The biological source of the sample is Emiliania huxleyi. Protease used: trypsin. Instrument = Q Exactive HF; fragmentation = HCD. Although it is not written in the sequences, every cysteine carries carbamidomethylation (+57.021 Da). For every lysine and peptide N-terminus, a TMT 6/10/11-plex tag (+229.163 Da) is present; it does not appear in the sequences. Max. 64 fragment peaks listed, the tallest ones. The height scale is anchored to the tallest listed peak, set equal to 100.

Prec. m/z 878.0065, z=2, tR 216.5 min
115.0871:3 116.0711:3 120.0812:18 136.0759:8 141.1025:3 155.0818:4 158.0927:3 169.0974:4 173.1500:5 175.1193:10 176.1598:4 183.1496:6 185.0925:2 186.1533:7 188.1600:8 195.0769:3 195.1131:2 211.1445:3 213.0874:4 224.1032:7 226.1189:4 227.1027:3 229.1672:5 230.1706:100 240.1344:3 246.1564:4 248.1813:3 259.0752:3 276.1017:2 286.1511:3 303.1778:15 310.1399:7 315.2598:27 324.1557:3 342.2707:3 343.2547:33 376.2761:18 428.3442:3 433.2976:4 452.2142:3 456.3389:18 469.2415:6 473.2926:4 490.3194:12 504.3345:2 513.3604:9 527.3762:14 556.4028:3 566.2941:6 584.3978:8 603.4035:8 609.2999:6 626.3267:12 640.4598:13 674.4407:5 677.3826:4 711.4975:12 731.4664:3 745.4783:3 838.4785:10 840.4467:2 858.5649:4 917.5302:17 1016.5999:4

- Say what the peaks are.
  120.0812: imm F, 158.0927: y1-NH3+, 175.1193: y1+, 230.1706: whole tag, 286.1511: y2-NH3+, 303.1778: y2+, 315.2598: a1+, 324.1557: internal-PPE, 343.2547: b1+, 428.3442: a2+, 452.2142: internal-PPEQ, 456.3389: b2+, 513.3604: b3+, 556.4028: a4+, 584.3978: b4+, 609.2999: y5-NH3+, 626.3267: y5+, 731.4664: b5+, 838.4785: y7+, 917.5302: b7+, 1016.5999: b8+

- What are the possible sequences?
  ILGAFADVLPPEQR
Match confidence: very high, 99%

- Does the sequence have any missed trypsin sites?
  No missed cleavages.